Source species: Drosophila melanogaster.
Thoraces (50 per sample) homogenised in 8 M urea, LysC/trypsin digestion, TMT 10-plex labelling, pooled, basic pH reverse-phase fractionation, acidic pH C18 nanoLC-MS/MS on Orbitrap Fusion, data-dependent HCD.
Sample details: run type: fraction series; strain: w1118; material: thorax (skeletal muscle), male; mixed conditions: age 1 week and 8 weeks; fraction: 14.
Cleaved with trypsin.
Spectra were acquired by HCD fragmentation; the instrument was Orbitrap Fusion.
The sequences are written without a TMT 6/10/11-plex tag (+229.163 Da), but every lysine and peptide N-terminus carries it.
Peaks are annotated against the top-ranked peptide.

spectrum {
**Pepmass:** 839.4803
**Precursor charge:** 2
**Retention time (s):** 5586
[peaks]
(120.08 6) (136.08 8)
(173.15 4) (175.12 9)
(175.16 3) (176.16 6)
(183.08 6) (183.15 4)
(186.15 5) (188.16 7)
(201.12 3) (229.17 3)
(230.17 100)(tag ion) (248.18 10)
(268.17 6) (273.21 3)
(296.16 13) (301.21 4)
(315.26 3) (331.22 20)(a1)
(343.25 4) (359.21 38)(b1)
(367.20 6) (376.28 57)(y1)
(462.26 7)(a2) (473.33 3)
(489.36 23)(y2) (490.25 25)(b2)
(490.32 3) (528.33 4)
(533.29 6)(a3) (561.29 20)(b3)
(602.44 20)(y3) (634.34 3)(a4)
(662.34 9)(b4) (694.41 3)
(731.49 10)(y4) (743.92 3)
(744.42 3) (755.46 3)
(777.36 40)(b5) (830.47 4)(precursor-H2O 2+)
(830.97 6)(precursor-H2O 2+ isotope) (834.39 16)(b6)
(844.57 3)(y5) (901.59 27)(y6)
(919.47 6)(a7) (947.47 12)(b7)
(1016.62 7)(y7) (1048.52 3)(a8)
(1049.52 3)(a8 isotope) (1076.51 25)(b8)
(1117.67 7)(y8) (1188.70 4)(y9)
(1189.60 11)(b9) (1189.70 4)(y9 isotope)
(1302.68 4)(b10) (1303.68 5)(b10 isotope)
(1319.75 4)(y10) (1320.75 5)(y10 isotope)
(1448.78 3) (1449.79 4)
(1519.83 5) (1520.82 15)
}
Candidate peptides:
  EMATDGLELLK - almost certain, 99%
PTMs: only the fixed ones; Monoisotopic mass: 1676.9425 Da; Explained intensity: 77%; Backbone bonds with an ion: 10 of 10; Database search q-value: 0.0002; Source protein: NPC1 protein (Npc1a, Q9U5W1); Residues: 58-68; Organism: Drosophila melanogaster; Measured neutral mass: 1676.946 Da; Stretches of unproven order: none